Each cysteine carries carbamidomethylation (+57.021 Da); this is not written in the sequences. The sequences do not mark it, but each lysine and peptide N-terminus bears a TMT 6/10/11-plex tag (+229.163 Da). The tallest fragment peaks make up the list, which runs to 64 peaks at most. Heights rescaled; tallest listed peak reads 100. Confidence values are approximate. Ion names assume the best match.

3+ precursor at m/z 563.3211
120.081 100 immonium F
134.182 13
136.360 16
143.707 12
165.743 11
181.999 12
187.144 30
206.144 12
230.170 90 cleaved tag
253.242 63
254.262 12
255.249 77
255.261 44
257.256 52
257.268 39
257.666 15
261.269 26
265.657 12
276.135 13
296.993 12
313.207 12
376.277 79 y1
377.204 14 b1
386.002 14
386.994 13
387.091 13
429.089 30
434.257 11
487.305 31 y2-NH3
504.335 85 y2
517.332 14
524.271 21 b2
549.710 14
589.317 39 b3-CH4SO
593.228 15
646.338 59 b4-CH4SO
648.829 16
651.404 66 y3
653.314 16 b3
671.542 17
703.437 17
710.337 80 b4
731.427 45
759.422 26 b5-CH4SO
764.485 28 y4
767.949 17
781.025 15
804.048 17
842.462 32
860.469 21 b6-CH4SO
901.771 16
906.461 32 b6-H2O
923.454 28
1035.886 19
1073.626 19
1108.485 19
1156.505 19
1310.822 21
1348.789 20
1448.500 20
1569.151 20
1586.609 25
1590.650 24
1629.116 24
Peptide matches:
  M(ox)FEGLTLFQK | 99%
PTMs: oxidation on M1
Elemental formula: C73[13C]8H128N14[15N]2O20S
Calculated monoisotopic mass: 1686.9421 Da
Error: -0.3 ppm
Explained intensity: 43%
Backbone bonds with an ion: 8 of 9
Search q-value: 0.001

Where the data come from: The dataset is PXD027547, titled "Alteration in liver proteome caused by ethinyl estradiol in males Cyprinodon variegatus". Taxonomy: Cyprinodon variegatus. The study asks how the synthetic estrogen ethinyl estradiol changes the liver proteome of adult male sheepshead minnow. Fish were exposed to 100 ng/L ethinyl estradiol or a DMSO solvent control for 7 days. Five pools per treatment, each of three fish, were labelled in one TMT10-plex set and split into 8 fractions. Experimental condition: run type: fraction series; material: liver; sex: male; TMT mix: 5 ethinyl estradiol 100 ng/L pools and 5 solvent control (DMSO) pools; time: 7 days exposure. Protein cleavage by trypsin. Data acquired on LTQ Orbitrap Elite.